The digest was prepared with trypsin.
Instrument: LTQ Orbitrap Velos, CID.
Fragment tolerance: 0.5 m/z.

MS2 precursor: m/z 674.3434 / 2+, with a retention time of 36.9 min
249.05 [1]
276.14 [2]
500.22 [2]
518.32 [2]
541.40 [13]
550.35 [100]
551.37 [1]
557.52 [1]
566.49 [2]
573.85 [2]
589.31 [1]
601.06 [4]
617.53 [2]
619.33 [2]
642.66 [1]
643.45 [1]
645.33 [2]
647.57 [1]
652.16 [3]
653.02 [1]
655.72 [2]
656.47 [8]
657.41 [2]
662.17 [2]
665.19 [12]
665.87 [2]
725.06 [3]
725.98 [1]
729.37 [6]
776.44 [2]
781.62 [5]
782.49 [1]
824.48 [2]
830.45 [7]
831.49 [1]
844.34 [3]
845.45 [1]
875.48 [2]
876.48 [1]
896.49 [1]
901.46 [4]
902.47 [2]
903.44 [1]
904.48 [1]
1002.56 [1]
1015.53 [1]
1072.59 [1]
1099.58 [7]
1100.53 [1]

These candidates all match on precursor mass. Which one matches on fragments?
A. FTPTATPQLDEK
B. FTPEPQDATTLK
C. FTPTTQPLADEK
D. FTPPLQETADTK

A

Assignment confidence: confident, 99%
Matched peaks: {"500.22": "b5-H2O", "541.40": "y10-H2O^2", "550.35": "y10^2", "601.06": "y11^2", "665.19": "p-H2O^2", "729.37": "y6", "830.45": "y7", "831.49": "y7 13C", "844.34": "b8", "845.45": "b8 13C", "901.46": "y8", "902.47": "y8 13C", "1099.58": "y10", "1100.53": "y10 13C"}